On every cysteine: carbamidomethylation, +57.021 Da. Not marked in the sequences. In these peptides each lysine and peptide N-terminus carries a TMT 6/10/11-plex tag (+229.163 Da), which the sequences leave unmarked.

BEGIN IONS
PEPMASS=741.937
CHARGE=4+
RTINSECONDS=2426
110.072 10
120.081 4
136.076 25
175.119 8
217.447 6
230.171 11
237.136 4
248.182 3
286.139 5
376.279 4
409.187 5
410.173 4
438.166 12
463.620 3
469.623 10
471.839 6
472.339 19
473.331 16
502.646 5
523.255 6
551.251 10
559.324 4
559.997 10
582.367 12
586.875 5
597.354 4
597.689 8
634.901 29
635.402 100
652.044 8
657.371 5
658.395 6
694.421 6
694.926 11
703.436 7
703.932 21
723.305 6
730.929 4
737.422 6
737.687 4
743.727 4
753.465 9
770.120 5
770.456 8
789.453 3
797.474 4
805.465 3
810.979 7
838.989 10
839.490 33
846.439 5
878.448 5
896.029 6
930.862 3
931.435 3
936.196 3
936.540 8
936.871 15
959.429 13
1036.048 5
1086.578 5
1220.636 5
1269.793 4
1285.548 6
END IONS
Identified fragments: 175.12 y1 | 657.37 y6 | 694.42 y10 2+ | 582.37 y11 3+ | 559.32 b3 | 658.40 b4 | 805.47 b5 | 1220.64 b9 | 789.45 b10 2+ | 770.12 b14 3+ | 930.86 b19 3+ | 737.42 parent-H2O 4+ | 737.69 parent-NH3 4+ | 120.08 Imm-F | 136.08 Imm-Y | 230.17 tag ion | 770.46 b14 3+ isotope
Match: ESLVFAQTDKPIYKPGQTVR 0.90
Molecular formula: C127[13C]12H225N30[15N]3O37
Matched intensity: 20%
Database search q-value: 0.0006
Residues the ladder does not order: E1-L3, A6-D9, P11-K14, P15-V19

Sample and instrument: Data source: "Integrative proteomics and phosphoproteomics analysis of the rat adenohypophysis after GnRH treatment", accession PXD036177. Source organism: Rattus norvegicus. Experimental condition: material: adenohypophysis; multiplexed conditions: negative control and GnRH (gonadorelin) treated. Enzyme used for proteolysis: trypsin. Instrument: Q Exactive HF, HCD.